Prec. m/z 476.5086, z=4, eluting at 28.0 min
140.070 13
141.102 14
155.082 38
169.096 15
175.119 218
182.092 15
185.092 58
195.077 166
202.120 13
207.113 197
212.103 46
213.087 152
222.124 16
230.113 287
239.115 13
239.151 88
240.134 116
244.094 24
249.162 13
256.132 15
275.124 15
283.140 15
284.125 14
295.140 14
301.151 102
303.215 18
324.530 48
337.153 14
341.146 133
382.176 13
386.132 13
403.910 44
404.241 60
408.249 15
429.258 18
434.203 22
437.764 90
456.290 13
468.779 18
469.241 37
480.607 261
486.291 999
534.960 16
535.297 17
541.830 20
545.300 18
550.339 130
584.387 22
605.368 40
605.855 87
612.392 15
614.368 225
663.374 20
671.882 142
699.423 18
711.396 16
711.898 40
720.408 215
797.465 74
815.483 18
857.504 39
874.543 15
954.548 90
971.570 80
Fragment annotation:
y(1): 175.119
y(2): 303.215
y(8)²⁺: 437.764
y(9): 971.570
y(9)²⁺: 486.291
y(9)³⁺: 324.530
y(10)²⁺: 550.339
y(11)²⁺: 614.368
y(12)²⁺: 671.882
y(13)²⁺: 720.408
y(13)³⁺: 480.607
y(14)³⁺: 534.960
b(2): 230.113
b(3): 301.151
y(5)-NH3: 612.392
y(6)-NH3: 699.423
y(9)-NH3: 954.548
y(10)-NH3²⁺: 541.830
y(11)-H2O²⁺: 605.368
y(11)-NH3²⁺: 605.855
y(12)-NH3²⁺: 663.374
y(13)-H2O²⁺: 711.396
y(13)-NH3²⁺: 711.898
b(2)-H2O: 212.103
b(2)-NH3: 213.087
b(3)-H2O: 283.140
b(3)-NH3: 284.125
a(2): 202.120
internal PG: 155.082
internal DQ: 244.094
internal PDQ: 341.146
internal PDQK: 469.241
y(14)³⁺ M+1: 535.297
Best match: TQAYPDQKPGTSGLRKR [99%]
PTMs: none; Calculated mass: 1902.0072 Da; Matched intensity: 76%; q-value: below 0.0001; Observed mass: 1902.005 Da; Residues the ladder does not order: T1-Q2, G10-R15

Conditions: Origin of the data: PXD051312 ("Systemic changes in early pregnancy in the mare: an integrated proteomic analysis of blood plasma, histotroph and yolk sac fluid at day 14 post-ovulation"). Sample origin: Equus caballus. The digest was prepared with trypsin. Precursors were fragmented using HCD.